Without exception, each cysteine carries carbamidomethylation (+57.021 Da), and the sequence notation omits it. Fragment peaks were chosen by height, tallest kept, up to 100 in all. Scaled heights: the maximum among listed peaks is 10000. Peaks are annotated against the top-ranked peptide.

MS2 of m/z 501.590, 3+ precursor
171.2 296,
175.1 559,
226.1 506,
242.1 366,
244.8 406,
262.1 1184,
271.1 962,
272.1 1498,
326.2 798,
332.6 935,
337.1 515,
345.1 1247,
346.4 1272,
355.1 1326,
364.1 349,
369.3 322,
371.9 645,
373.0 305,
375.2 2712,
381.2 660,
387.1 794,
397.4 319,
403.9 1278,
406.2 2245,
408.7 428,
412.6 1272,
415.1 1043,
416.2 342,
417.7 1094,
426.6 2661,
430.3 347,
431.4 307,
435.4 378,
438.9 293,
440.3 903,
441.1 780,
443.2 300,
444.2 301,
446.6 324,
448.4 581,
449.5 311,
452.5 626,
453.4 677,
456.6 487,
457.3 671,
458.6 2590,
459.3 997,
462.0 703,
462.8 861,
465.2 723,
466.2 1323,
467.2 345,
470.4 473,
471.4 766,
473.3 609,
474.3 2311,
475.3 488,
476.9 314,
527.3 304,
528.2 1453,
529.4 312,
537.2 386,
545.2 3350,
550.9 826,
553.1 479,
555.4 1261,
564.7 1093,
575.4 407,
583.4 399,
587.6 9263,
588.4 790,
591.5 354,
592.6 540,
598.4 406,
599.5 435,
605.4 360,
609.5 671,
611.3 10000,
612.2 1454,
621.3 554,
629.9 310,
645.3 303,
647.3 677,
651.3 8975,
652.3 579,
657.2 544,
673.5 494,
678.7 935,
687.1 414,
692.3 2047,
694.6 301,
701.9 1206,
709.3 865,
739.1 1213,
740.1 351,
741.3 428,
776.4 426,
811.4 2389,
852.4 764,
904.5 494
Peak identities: y2 at 262.1, y3 at 375.2, y6^2 at 406.2, b7-H2O^2 at 417.7, b7^2 at 426.6, b4 at 430.3, b5-NH3 or y8-H2O^2 at 528.2, y8^2 at 537.2, b5 at 545.2, b9^2 at 564.7, y9^2 at 587.6, y5 at 651.3, y5 M+1 at 652.3, b11^2 or y11-H2O^2 at 678.7, b6 at 692.3, y6 at 811.4, b7 at 852.4
Sequences that fit:
1. KTVTDFCYLLDK, secure
Molecular formula: C68H107N15O21S
Monoisotopic mass: 1501.7487 Da
Matched intensity: 39%
Cleavages seen: 7 of 11

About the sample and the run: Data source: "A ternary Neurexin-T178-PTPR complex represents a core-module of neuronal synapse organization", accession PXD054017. Species listed for the study: Mus musculus and Rattus norvegicus. The sample: material: brain membrane fraction; treatment: affinity purification with anti-NRX1A; method: Orbitrap Elite, CID top10. The proteins were cleaved with trypsin. The data were collected using CID fragmentation. Fragment masses are of low resolution, good to about 0.5 m/z.